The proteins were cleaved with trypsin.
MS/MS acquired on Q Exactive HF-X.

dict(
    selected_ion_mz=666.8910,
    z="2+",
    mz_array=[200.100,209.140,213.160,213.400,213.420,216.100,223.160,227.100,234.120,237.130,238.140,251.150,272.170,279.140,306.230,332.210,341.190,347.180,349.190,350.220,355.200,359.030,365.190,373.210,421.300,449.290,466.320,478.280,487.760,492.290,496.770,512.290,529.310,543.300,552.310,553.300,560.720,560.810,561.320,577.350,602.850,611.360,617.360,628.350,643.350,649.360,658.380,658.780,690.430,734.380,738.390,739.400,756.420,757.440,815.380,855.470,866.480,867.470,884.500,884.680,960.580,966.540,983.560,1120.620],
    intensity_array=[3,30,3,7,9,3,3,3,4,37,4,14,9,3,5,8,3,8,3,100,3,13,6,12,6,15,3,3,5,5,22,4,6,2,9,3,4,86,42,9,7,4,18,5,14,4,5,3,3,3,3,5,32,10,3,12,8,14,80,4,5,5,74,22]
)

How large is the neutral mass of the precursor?
M = (m/z − 1.00728) × 2 = 1331.767 Da.

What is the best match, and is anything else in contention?
VLHVQLNRPEK
Match confidence: near certain

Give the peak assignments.
  373.21 y(3)
  529.31 y(4)
  643.35 y(5)
  884.50 y(7)
  983.56 y(8)
  492.29 y(8)++
  1120.62 y(9)
  560.81 y(9)++
  617.36 y(10)++
  213.16 b(2)
  350.22 b(3)
  449.29 b(4)
  577.35 b(5)
  690.43 b(6)
  960.58 b(8)
  355.20 y(3)-H2O
  512.29 y(4)-NH3
  739.40 y(6)-NH3
  866.48 y(7)-H2O
  867.47 y(7)-NH3
  966.54 y(8)-NH3
  552.31 y(9)-NH3++
  332.21 b(3)-H2O
  658.38 precursor-NH3++
  251.15 internal-LH
  478.28 internal-LHVQ

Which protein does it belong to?
Delta(3,5)-Delta(2,4)-dienoyl-CoA isomerase, mitochondrial (Ech1, Q62651), residues 66 to 76.

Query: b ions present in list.
b2, b3, b4, b5, b6 and b8.

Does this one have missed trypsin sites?
Count: 0.

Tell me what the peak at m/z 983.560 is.
The peak at m/z 983.560 is the ion y(8), which here means the last 8 residues (VQLNRPEK), charge 1+.